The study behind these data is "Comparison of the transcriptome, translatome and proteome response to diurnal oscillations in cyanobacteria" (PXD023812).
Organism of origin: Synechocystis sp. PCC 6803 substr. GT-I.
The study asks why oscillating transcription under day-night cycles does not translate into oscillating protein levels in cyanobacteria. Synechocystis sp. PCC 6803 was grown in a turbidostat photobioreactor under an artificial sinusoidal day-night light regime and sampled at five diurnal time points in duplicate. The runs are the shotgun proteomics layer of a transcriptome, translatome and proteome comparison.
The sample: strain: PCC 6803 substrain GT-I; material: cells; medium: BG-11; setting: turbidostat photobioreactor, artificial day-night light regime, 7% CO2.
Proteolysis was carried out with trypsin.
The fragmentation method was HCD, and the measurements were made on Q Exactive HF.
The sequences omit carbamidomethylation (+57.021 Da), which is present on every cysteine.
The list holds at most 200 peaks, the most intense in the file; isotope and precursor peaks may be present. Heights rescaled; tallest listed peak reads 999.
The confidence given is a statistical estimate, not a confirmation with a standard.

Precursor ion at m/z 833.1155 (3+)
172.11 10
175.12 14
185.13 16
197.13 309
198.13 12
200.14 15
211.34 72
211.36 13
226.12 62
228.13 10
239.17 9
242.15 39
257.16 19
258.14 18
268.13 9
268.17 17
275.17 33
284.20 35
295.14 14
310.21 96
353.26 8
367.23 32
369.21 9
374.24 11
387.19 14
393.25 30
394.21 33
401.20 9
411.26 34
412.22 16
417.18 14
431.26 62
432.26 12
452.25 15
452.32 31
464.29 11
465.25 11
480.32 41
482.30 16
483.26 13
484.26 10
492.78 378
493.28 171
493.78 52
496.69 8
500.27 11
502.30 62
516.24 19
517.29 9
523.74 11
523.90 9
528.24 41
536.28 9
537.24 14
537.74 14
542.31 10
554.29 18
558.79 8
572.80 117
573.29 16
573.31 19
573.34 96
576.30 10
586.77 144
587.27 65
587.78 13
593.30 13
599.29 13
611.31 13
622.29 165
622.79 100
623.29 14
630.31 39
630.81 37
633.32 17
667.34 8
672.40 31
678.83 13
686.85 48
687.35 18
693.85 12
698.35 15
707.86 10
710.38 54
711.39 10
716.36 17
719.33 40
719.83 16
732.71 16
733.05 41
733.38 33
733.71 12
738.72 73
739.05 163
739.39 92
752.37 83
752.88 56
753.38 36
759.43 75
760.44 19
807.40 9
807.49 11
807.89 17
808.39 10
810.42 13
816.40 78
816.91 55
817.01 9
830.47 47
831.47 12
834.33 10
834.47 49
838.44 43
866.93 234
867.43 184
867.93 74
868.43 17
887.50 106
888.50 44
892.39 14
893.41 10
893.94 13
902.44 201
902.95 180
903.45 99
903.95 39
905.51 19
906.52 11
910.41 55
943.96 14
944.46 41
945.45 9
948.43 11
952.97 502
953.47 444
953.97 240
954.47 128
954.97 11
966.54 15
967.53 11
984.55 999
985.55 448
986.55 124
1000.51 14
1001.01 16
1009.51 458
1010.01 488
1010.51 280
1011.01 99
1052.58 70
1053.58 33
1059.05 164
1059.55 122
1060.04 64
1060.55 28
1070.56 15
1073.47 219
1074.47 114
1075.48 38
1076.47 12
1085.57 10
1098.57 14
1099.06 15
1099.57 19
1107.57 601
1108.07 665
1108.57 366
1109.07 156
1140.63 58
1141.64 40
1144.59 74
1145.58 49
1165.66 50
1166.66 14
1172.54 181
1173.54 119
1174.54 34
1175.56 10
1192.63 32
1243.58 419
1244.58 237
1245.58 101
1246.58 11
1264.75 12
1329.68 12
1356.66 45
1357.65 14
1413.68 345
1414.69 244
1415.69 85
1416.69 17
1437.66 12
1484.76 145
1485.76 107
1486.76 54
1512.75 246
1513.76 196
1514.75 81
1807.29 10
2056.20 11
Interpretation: LGIPVITATQMLDSMVNSPRPTR
Probability: 99%
Next best: -
Elemental formula: C107H185N31O33S2
Calculated monoisotopic mass: 2496.3192 Da
From protein: Pyruvate kinase 2 (pyk2, P73534)
Location: 277-299
Measured neutral mass: 2496.325 Da
Peak annotations: 175.12 [y1]; 1144.59 [y10]; 572.80 [y10²⁺]; 630.31 [y11²⁺]; 686.85 [y12²⁺]; 752.37 [y13²⁺]; 816.40 [y14²⁺]; 866.93 [y15²⁺]; 902.44 [y16²⁺]; 952.97 [y17²⁺]; 1009.51 [y18²⁺]; 1059.05 [y19²⁺]; 1107.57 [y20²⁺]; 738.72 [y20³⁺]; 1192.63 [y22²⁺]; 284.20 [b3]; 480.32 [b5]; 810.42 [y7-NH3]; 807.40 [y14-H2O²⁺]; 807.89 [y14-NH3²⁺]; 893.94 [y16-NH3²⁺]; 943.96 [y17-H2O²⁺]; 944.46 [y17-NH3²⁺]; 1000.51 [y18-H2O²⁺]; 1098.57 [y20-H2O²⁺]; 452.32 [a5]; 268.17 [GIP internal]; 310.21 [IPV internal]; 367.23 [GIPV internal]; 411.26 [PVIT internal]; 482.30 [PVITA internal]; 573.31 [y10²⁺ M+1]; 630.81 [y11²⁺ M+1]; 687.35 [y12²⁺ M+1]; 739.05 [y20³⁺ M+1]; 739.39 [y20³⁺ M+2]; 752.88 [y13²⁺ M+1]; 753.38 [y13²⁺ M+2]; 808.39 [y14-NH3²⁺ M+1]; 816.91 [y14²⁺ M+1]; 867.43 [y15²⁺ M+1]; 867.93 [y15²⁺ M+2]; 868.43 [y15²⁺ M+3]; 902.95 [y16²⁺ M+1]; 903.45 [y16²⁺ M+2]; 903.95 [y16²⁺ M+3]; 953.47 [y17²⁺ M+1]; 953.97 [y17²⁺ M+2]; 954.47 [y17²⁺ M+3]; 1001.01 [y18-H2O²⁺ M+1]; 1010.01 [y18²⁺ M+1]; 1010.51 [y18²⁺ M+2]; 1011.01 [y18²⁺ M+3]; 1059.55 [y19²⁺ M+1]; 1060.04 [y19²⁺ M+2]; 1060.55 [y19²⁺ M+3]; 1099.06 [y20-H2O²⁺ M+1]; 1099.57 [y20-H2O²⁺ M+2]; 1108.07 [y20²⁺ M+1]; 1108.57 [y20²⁺ M+2]; 1109.07 [y20²⁺ M+3]; 1145.58 [y10 M+1]